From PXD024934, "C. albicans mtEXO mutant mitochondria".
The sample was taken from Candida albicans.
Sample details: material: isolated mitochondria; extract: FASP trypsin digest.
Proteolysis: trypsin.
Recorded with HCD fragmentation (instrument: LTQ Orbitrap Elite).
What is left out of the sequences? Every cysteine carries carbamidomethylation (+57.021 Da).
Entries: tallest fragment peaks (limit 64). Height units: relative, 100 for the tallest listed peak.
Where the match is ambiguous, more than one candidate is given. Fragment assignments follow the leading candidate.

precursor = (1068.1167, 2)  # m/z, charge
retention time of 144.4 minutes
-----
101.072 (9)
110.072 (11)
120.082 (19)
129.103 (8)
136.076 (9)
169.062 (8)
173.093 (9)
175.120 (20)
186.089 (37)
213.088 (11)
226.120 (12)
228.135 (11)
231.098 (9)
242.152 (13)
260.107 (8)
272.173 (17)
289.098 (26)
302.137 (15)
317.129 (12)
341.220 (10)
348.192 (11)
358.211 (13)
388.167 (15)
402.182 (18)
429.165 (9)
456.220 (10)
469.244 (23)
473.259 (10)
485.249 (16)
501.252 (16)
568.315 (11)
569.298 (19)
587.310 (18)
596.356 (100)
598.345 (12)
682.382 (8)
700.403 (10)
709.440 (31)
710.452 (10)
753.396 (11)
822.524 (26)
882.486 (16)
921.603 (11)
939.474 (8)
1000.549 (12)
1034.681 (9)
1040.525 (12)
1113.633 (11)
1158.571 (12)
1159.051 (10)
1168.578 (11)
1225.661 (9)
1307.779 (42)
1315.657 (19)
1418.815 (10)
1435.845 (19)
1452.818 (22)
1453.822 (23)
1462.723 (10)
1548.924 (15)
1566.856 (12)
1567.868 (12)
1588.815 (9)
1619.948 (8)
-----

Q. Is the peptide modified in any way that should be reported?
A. No modification to report.

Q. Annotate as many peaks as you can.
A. 101.072 -> immonium Q, 173.093 -> b2+, 175.120 -> y1+, 226.120 -> internal PAG, 228.135 -> internal AGV, 272.173 -> y2+, 302.137 -> internal TEA, 569.298 -> b6-H2O+, 587.310 -> b6+, 596.356 -> y6+, 682.382 -> b7-H2O+, 709.440 -> y7+, 822.524 -> y8+, 921.603 -> y9+, 1034.681 -> y10+, 1307.779 -> y13+, 1418.815 -> y14-NH3+, 1435.845 -> y14+, 1548.924 -> y15+, 1619.948 -> y16+

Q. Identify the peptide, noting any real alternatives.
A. TAITEALQGTDLVIIPAGVPR 0.99

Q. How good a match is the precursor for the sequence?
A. The expected m/z is 1068.1072, making the error +8.9 ppm.

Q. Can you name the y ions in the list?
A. y1, y2, y6, y7, y8, y9, y10, y13, y14, y15 and y16.